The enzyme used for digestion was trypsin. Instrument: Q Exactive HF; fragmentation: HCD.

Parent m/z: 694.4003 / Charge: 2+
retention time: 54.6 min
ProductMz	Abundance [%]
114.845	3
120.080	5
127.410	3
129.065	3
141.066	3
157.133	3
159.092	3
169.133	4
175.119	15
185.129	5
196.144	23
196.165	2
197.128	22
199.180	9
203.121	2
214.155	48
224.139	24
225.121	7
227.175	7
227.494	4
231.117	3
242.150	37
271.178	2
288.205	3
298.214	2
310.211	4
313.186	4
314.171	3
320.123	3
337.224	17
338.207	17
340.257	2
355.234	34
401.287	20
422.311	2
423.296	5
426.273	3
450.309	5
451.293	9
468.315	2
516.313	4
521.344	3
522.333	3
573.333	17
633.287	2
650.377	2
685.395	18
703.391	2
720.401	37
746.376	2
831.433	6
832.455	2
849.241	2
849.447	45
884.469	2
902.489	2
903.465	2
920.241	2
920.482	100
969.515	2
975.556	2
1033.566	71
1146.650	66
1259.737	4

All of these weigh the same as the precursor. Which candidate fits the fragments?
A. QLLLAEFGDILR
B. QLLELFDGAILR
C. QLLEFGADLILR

A = QLLLAEFGDILR.

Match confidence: high
Peak annotations:
immonium F: 120.080
internal LA-CO: 157.133
y1: 175.119
internal LA: 185.129
internal LL-CO: 199.180
a2: 214.155
b2-H2O: 224.139
b2-NH3: 225.121
internal LL: 227.175
b2: 242.150
y2-NH3: 271.178
y2: 288.205
internal LLA: 298.214
internal LAE: 314.171
internal FGD: 320.123
b3-H2O: 337.224
b3-NH3: 338.207
internal LLL: 340.257
b3: 355.234
y3: 401.287
b4-H2O: 450.309
b4-NH3: 451.293
b4: 468.315
y4: 516.313
b5-H2O: 521.344
b5-NH3: 522.333
y5: 573.333
prec-H2O 2+: 685.395
y6: 720.401
y7-H2O: 831.433
y7: 849.447
y8-NH3: 903.465
y8: 920.482
y9: 1033.566
y10: 1146.650
y11: 1259.737